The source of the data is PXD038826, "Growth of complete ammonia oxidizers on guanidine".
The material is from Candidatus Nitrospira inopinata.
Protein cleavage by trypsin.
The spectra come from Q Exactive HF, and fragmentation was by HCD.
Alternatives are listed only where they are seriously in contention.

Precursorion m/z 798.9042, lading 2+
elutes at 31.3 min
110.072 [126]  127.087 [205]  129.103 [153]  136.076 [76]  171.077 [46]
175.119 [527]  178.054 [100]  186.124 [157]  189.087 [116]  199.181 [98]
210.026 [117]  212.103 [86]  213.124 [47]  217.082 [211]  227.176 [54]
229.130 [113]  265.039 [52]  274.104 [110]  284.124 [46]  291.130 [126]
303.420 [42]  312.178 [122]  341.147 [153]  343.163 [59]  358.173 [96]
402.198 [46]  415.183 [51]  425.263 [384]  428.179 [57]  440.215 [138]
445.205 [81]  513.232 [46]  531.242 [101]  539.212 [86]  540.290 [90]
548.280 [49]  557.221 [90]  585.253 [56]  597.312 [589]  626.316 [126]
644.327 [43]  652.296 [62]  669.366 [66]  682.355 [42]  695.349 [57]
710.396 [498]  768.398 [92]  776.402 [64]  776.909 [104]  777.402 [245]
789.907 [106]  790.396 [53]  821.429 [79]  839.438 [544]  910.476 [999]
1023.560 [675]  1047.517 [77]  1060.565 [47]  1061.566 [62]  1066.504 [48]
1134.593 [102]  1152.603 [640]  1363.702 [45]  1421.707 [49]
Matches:
- SEGK[+43.0058]ELAEIGDLHR [90%]
PTMs: carbamylation on K4
Elemental formula: C66H109N21O25
Calculated monoisotopic mass: 1595.7903 Da
Observed mass: 1595.794 Da
Stretches of unproven order: S1-E2
Peak identities:
H immonium: 110.072
y1: 175.119
a2: 189.087
b2: 217.082
internal GK[+43.0058]: 229.130
b3: 274.104
y2: 312.178
internal EGK[+43.0058]: 358.173
internal EIGD: 415.183
y3: 425.263
b4-NH3: 428.179
b4: 445.205
y4: 540.290
b5-NH3: 557.221
y5: 597.312
y12-NH3++: 682.355
y6: 710.396
p-NH3++: 790.396
y7-H2O: 821.429
y7: 839.438
y8: 910.476
y9: 1023.560
y10-H2O: 1134.593
y10: 1152.603
y12-NH3: 1363.702